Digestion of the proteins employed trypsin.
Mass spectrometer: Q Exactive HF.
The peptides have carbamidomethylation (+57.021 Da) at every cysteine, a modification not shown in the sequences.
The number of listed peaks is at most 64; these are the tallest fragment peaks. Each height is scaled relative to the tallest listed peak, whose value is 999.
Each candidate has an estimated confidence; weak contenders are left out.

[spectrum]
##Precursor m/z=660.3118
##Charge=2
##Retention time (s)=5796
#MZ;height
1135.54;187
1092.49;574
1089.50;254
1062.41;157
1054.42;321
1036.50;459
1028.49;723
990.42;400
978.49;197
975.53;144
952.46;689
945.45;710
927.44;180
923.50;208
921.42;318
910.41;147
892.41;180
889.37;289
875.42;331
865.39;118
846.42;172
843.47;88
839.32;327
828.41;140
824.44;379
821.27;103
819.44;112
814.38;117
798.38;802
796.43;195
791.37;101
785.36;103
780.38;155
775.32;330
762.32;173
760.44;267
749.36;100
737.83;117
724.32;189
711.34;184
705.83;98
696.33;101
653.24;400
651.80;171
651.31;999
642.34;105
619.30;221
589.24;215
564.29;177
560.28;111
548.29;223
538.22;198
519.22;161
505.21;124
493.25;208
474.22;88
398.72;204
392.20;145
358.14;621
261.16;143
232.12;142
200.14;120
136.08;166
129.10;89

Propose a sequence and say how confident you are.
QVM[Oxidation]FFSATMNK (near certain)

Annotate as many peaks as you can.
y1-H2O (129.10) | a2 (200.14) | y2 (261.16) | b3-NH3 (358.14) | y3 (392.20) | y4 (493.25) | b4-NH3 (505.21) | y5 (564.29) | y6 (651.31) | precursor-NH3^2 (651.80) | y7-H2O (780.38) | y7 (798.38) | b8-H2O (910.41) | y8-H2O (927.44) | y8 (945.45) | y9-CH4SO (1028.49) | y9 (1092.49)
Probable co-eluting peptide: YPIEHGIITNWDDM[Oxidation]EK (3+, m/z 659.64): y4 (538.22) | y6 (839.32) | b8 (923.50) | y8 (1054.42)